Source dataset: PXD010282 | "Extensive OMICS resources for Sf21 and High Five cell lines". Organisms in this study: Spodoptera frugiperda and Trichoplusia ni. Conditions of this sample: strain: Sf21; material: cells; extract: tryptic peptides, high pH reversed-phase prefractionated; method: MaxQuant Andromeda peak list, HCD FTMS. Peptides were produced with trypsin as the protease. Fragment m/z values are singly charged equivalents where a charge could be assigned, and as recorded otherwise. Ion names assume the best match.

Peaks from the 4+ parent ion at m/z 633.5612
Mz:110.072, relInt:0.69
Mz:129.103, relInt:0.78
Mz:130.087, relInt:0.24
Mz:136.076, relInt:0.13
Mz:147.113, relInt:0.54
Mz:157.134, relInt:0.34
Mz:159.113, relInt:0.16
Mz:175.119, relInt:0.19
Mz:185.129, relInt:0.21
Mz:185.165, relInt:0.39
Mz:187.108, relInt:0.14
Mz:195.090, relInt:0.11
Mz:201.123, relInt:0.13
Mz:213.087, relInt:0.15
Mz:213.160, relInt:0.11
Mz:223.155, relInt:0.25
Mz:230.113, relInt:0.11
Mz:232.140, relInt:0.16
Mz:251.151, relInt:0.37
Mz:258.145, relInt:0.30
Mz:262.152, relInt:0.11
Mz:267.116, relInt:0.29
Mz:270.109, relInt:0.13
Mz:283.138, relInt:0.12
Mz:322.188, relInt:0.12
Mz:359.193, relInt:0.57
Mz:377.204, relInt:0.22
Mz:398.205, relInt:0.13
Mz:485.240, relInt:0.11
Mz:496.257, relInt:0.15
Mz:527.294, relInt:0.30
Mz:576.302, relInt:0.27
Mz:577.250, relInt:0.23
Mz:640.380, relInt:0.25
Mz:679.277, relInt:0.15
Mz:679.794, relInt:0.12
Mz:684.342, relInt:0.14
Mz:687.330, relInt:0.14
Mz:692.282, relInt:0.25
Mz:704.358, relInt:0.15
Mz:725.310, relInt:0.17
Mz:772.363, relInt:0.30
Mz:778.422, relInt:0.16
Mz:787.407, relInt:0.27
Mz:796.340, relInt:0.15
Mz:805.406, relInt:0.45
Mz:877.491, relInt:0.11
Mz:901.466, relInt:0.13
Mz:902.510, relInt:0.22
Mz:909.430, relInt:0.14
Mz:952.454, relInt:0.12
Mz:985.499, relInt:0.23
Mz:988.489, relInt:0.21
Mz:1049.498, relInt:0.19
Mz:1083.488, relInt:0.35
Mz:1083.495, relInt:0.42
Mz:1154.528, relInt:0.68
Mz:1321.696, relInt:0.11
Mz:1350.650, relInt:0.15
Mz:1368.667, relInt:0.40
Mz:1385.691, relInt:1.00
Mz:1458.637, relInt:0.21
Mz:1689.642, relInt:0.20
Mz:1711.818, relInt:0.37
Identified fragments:
| m/z | ion |
|---|---|
| 147.113 | y1+ |
| 377.204 | y3+ |
| 576.302 | y5+ |
| 704.358 | y6+ |
| 805.406 | y7+ |
| 952.454 | y8+ |
| 1049.498 | y9+ |
| 527.294 | b4+ |
| 640.380 | b5+ |
| 787.407 | b6+ |
| 901.466 | b7+ |
| 988.489 | b8+ |
| 1385.691 | b12+ |
| 129.103 | y1-H2O+ |
| 130.087 | y1-NH3+ |
| 258.145 | y2-H2O+ |
| 359.193 | y3-H2O+ |
| 687.330 | y6-NH3+ |
| 985.499 | y9-CH4SO+ |
| 1321.696 | b12-CH4SO+ |
| 1368.667 | b12-NH3+ |
| 684.342 | b12-H2O++ |
| 270.109 | PDG internal |
| 398.205 | KPDG internal |
Interpretation: QRLELM[+15.9949]NSKPDGPPM[+15.9949]TQAQTEK
Estimated confidence: very high, 99%
Modified residues: oxidation on M6 and oxidation on M15
Elemental formula: C104H175N31O38S2
Precursor error: +0.0 ppm
Matched intensity: 45%
Cleavages seen: 13 of 21
Measured neutral mass: 2530.216 Da
Residues whose order the peaks leave open: Q1-E4, K9-G12, A18-Q19, T20-E21